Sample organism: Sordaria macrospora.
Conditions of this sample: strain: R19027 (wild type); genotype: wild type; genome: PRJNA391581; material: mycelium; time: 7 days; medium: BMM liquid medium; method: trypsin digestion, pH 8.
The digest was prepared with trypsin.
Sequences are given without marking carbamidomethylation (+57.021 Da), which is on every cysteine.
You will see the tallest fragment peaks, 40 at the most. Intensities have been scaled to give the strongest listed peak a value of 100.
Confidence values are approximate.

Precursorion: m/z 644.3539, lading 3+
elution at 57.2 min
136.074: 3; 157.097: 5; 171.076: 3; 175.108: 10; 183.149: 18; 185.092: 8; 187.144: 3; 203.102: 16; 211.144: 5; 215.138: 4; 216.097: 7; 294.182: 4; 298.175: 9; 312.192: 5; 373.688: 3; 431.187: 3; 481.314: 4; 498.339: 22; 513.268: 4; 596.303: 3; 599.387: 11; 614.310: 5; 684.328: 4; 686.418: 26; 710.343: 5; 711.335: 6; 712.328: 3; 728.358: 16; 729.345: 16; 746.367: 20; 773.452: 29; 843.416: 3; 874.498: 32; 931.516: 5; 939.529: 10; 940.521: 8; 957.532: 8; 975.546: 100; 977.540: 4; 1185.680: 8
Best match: TTITNTNPITTSSTPLLR, near certain
Theoretical neutral mass: 1930.0371 Da
Error: +1.4 ppm
Matched intensity: 86%
Bonds covered: 9 of 17
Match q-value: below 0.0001
Protein match: Aspartate aminotransferase (SMACR_01203, A0A8S8ZXZ0)
Location: 35-52
Species: Sordaria macrospora
Residues whose order the peaks leave open: I3-N7, P15-R18
Annotated peaks: a2 175.11, internal PI-CO 183.15, b2-H2O 185.09, internal TI-CO 187.14, b2 203.10, internal PI 211.14, internal TI 215.14, internal TN 216.10, internal PIT-H2O 294.18, b3-H2O 298.18, internal PIT 312.19, internal TNTN 431.19, y4-NH3 481.31, y4 498.34, b5-H2O 513.27, y5 599.39, b6-H2O 614.31, y6 686.42, b7-H2O 728.36, b7-NH3 729.35, b7 746.37, y7 773.45, b8 843.42, y8 874.50, y9-H2O 957.53, y9 975.55, y11 1185.68